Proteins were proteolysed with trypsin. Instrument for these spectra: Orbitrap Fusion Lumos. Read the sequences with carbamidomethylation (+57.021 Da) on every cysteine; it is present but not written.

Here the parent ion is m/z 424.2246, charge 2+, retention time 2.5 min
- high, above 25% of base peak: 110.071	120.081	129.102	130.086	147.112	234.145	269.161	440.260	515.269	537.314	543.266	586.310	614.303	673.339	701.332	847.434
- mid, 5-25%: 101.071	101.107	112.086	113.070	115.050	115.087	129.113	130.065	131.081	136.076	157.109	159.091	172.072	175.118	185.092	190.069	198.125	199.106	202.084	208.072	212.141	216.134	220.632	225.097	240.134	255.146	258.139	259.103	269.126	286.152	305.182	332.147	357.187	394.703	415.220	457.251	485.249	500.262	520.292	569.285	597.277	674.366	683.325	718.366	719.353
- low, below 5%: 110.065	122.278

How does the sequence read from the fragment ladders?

Precursor record: m/z 424.2246 | charge 2+ | neutral mass 846.435 Da.

For the y series, read from the C-terminus and start from water plus a proton (19.018):
y1 147.112: +128.094 = K
y2 234.145: +87.033 = S
y3 305.182: +71.037 = A
From the final y ion to the full peptide (MH+): 542.26 = residues left unassigned

Starting from a proton (1.007), the b series reads from the N-terminus:
b2 286.152: +285.145 = a gap consistent with E + R, or V + W
b3 357.187: +71.035 = A
b4 543.266: +186.079 = W
b5 614.303: +71.037 = A
b6 701.332: +87.029 = S
Last b ion to MH+ minus water: 128.10 = K

These steps get as far as {285.145}AWASK, leaving the gaps open.

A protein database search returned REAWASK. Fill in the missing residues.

RE weighs 285.144, for the gap of 285.145.
Whole peptide: calculated 846.435 Da, measured 846.435.

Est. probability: 98%
Ion assignments: 147.112 = y_1; 234.145 = y_2; 305.182 = y_3; 286.152 = b_2; 357.187 = b_3; 543.266 = b_4; 614.303 = b_5; 701.332 = b_6; 129.102 = y_1-18; 130.086 = y_1-17; 216.134 = y_2-18; 269.126 = b_2-17; 597.277 = b_5-17; 683.325 = b_6-18; 129.113 = a_1; 515.269 = a_4; 586.310 = a_5; 673.339 = a_6; 415.220 = precursor-18^2+; 101.107 = Imm-K; 112.086 = Imm-R-17; 159.091 = Imm-W